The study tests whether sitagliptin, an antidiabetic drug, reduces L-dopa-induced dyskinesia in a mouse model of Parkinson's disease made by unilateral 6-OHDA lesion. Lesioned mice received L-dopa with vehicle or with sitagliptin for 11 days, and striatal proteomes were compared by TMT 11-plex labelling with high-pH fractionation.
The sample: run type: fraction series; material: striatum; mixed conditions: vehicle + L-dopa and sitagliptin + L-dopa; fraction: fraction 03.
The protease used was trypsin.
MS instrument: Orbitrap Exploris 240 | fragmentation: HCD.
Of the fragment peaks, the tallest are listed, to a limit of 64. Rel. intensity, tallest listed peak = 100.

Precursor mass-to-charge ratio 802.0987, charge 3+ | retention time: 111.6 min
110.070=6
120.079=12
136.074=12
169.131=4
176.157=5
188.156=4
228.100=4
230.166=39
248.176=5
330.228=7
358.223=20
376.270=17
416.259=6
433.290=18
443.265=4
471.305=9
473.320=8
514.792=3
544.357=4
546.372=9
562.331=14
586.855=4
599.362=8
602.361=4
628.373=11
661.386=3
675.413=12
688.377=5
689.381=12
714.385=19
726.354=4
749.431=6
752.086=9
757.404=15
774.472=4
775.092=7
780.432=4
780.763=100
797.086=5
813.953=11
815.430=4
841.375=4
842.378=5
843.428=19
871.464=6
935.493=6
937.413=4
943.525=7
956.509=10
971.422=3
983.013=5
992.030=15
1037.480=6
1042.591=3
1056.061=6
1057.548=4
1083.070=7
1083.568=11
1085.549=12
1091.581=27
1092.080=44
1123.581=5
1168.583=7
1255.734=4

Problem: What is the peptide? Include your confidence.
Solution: [TMT6plex]-QLQDELEM[Oxidation]LVERLGEK[TMT6plex] 0.98

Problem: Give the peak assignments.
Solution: y1 = 376.270, y3 = 562.331, y4 = 675.413, y5++ = 416.259, y8++ = 586.855, b1 = 358.223, b2 = 471.305, b3 = 599.362, b4 = 714.385, b5 = 843.428, b6 = 956.509, b7 = 1085.549, y6-NH3 = 943.525, y7-NH3 = 1042.591, y9-CH4SO = 1255.734, b8-CH4SO = 1168.583, a1 = 330.228, a5 = 815.430, precursor-CH4SO+++ = 780.763, whole tag = 230.166

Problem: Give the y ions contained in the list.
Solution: y1, y3, y4, y5 and y8.

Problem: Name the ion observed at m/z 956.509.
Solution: Ion b6 is the peak at m/z 956.509: the first 6 residues (QLQDEL), charge 1+.

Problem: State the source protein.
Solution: 26S proteasome non-ATPase regulatory subunit 2 (Psmd2, Q8VDM4), residues 51 to 66.

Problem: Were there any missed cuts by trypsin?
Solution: Count: 1. Location: after R12.